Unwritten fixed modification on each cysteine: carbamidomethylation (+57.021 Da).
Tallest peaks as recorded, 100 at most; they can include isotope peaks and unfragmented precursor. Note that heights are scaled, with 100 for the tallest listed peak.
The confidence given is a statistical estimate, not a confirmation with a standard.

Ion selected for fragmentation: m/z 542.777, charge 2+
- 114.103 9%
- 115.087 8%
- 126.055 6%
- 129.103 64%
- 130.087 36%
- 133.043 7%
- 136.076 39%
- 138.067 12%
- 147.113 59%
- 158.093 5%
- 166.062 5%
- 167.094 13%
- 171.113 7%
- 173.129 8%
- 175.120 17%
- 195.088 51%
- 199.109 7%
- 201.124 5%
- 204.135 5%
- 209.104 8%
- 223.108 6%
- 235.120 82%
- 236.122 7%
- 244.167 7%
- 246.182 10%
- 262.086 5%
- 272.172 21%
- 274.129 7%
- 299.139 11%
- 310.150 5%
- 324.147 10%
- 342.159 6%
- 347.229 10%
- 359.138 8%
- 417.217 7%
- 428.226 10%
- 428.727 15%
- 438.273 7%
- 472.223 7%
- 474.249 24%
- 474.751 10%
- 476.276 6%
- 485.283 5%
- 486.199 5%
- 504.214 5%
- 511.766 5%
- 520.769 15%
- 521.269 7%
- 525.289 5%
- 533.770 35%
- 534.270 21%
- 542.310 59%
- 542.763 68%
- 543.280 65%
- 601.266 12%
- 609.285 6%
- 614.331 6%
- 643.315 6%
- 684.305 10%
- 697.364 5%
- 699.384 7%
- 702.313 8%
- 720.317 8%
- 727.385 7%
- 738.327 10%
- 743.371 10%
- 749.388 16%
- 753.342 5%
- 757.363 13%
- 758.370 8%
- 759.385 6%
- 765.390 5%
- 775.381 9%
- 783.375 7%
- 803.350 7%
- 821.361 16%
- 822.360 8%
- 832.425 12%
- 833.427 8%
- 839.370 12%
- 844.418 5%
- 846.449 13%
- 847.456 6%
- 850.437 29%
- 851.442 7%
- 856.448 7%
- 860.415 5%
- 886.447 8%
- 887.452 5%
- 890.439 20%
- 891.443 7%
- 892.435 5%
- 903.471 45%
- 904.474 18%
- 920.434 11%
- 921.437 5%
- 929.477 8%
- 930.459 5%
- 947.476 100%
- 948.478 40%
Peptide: HPTCLETVK
How sure: confident, 99%
Could also be: none close
Mods: only the fixed ones; Chemical formula: C46H77N13O15S; Monoisotopic mass: 1083.5383 Da
Annotation:
  147.113 y1+
  246.182 y2+
  347.229 y3+
  476.276 y4+
  749.388 y6+
  850.437 y7+
  474.249 y8++
  235.120 b2+
  609.285 b5+
  738.327 b6+
  839.370 b7+
  129.103 y1-H2O+
  130.087 y1-NH3+
  832.425 y7-H2O+
  929.477 y8-H2O+
  930.459 y8-NH3+
  720.317 b6-H2O+
  821.361 b7-H2O+
  920.434 b8-H2O+
  533.770 precursor-H2O++
  171.113 int. PT-CO
  173.129 int. TV-CO
  199.109 int. PT
  201.124 int. TV
  262.086 int. TC
  359.138 int. PTC
  472.223 int. PTCL
  504.214 int. TCLE
  601.266 int. PTCLE
  702.313 int. PTCLET
  133.043 imm(C(cam))
  236.122 b2+ 13C
  474.751 y8++ 13C
  534.270 precursor-H2O++ 13C
  822.360 b7-H2O+ 13C
  833.427 y7-H2O+ 13C
  851.442 y7+ 13C
  921.437 b8-H2O+ 13C

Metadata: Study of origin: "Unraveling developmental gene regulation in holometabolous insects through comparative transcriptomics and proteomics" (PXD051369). Sampled organism(s): Bombyx mori. The sample: material: whole animal; time: pupa, day 3 post-pupation; stage: pupa. The protease here was trypsin. Instrument and fragmentation method: Orbitrap Exploris 480, HCD.